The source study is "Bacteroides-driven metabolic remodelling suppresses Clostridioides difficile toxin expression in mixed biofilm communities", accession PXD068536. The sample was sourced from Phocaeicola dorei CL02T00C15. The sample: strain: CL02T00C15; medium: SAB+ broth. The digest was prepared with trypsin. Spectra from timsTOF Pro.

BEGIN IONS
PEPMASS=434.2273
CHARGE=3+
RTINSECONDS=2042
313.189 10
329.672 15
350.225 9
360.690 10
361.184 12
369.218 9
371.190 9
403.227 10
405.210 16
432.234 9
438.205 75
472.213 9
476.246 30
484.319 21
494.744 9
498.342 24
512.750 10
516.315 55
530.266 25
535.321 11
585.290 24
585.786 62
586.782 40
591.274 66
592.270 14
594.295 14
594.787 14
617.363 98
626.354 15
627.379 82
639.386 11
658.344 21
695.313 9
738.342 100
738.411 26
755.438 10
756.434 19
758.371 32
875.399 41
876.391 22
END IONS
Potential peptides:
1) IQAIHFDATER	0.99
Elemental formula: C57H89N17O18 | Monoisotopic mass: 1299.6571 Da | Mass error: +2.2 ppm | Intensity explained: 43% | Bonds covered: 8 of 10 | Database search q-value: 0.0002 | Precursor neutral mass: 1299.660 Da | Order taken from the database: T9-R11
Matched peaks:
405.210  y(3)
476.246  y(4)
591.274  y(5)
738.342  y(6)
875.399  y(7)
438.205  y(7)++
494.744  y(8)++
530.266  y(9)++
594.295  y(10)++
313.189  b(3)
585.290  y(10)-H2O++
585.786  y(10)-NH3++